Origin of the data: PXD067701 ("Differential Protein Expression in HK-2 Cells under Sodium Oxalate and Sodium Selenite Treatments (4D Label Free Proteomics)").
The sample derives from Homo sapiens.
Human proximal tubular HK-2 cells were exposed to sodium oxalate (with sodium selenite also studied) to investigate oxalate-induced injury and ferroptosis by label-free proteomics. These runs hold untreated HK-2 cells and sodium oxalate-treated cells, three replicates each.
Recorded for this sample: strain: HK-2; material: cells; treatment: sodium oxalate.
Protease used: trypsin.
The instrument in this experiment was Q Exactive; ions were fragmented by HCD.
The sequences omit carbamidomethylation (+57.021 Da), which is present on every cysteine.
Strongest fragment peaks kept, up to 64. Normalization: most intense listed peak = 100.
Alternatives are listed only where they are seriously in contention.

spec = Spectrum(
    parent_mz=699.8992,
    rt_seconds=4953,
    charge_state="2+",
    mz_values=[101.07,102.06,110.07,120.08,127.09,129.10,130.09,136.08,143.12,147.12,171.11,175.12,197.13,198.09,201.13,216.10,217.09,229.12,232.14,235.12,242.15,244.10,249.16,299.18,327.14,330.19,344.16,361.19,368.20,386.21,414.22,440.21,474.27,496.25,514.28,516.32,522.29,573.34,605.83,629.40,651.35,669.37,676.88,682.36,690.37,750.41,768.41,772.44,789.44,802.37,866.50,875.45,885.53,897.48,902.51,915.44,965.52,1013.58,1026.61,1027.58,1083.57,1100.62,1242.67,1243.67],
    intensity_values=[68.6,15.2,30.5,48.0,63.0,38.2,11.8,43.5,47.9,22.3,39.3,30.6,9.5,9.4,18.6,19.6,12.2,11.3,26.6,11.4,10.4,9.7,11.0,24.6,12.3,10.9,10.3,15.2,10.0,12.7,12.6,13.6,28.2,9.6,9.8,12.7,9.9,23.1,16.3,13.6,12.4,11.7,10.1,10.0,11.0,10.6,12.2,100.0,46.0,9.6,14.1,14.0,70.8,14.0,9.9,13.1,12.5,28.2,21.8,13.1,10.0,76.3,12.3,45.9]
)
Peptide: GLQSQIAQVLEGR (prob. 99%)
PTMs: none | Calculated monoisotopic mass: 1397.7627 Da | Mass error: +15.1 ppm | Explained intensity: 48% | Bonds covered: 10 of 12 | Protein match: Nestin (NES, P48681) | Protein positions: 273-285 | Species: Homo sapiens | Termini: one end was not made by the enzyme | Order not fixed by the main ion series: G1-L2, A7-Q8
Fragment assignments:
y1 175.12
y2 232.14
y3 361.19
y4 474.27
y5 573.34
y7 772.44
y8 885.53
y9 1013.58
y10 1100.62
b2 171.11
b3 299.18
b4 386.21
y3-17 344.16
y11-18^2 605.83
b4-18 368.20
b5-18 496.25
a2 143.12
internal QS-18 198.09
internal QS 216.10
internal LQ 242.15
Q immonium 101.07
E immonium 102.06